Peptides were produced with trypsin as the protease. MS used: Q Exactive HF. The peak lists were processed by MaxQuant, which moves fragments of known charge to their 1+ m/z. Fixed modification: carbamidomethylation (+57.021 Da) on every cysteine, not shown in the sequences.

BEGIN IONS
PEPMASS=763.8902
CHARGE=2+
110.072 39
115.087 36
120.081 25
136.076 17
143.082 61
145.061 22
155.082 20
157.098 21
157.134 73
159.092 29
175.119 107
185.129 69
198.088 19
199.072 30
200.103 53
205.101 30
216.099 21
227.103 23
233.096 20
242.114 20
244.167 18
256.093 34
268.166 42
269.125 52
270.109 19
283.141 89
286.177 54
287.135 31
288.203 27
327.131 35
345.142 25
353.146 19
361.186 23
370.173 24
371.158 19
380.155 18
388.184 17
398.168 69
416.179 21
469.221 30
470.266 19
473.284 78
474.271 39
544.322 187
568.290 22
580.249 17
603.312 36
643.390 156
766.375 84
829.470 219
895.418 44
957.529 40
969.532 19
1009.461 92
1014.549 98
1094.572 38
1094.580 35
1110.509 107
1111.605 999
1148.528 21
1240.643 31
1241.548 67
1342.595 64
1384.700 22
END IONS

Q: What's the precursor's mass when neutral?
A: 1525.766 Da, which is the difference m/z − 1.00728 multiplied by 2.

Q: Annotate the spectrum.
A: 175.119 (y1); 288.203 (y2); 473.284 (y4); 544.322 (y5); 643.390 (y6); 829.470 (y7); 957.529 (y8); 1014.549 (y9); 1111.605 (y10); 1240.643 (y11); 1384.700 (y13); 143.082 (b2); 200.103 (b3); 287.135 (b4); 416.179 (b5); 1094.572 (y10-NH3); 269.125 (b4-H2O); 398.168 (b5-H2O); 115.087 (a2); 388.184 (a5); 145.061 (internal-GS); 155.082 (internal-PG); 198.088 (internal-AGS-H2O); 216.099 (internal-AGS); 227.103 (internal-EP); 283.141 (internal-PGQ); 345.142 (internal-AGSE); 371.158 (internal-GSEP); 469.221 (internal-PGQW); 568.290 (internal-PGQWV); 159.092 (W immonium)

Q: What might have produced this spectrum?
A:
1. AAGSEPGQWVAGQLR, probability 99%